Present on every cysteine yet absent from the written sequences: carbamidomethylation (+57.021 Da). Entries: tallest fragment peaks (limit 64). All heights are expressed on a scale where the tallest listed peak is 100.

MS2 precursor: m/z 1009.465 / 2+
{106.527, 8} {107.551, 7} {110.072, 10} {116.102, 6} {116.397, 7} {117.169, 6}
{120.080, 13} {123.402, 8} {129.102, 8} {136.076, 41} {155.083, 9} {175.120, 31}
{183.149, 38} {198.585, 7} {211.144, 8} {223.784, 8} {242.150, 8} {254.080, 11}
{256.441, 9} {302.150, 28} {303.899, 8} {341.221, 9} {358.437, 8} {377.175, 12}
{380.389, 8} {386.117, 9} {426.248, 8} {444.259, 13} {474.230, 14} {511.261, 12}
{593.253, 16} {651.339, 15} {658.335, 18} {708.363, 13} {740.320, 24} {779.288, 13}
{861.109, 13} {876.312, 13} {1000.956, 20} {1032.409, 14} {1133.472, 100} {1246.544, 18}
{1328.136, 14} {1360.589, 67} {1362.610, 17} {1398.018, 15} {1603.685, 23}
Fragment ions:
- 175.12: y1 +R
- 377.18: y3 +SD
- 593.25: y5 +SE
- 740.32: y6 +F
- 1032.41: y8 +YE
- 1133.47: y9 +T
- 1246.54: y10 +I
- 1360.59: y11 +N
- 1603.69: y13 +GW
- 302.15: b3 +FGP
- 658.34: b6 +LGW
- 1000.96: precursor-NH3^2
- 155.08: internal GP
- 183.15: internal PL-CO
- 211.14: internal PL
- 120.08: imm. F
- 136.08: imm. Y
Best candidate: FGPLGWNITYEFSESDR - 99%
Monoisotopic mass: 2016.9218 Da | Intensity explained: 61% | Bonds covered: 10 of 16 | Taxon: Drosophila melanogaster | Measured neutral mass: 2016.915 Da

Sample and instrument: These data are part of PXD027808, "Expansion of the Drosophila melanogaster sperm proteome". Sample: Drosophila melanogaster. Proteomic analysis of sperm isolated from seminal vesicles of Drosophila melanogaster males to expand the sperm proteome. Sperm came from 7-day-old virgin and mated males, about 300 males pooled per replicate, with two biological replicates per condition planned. Experimental condition: strain: w1118; material: sperm from seminal vesicles; time: 7 days old; medium: cornmeal medium. Protein cleavage by trypsin. The data come from Q Exactive.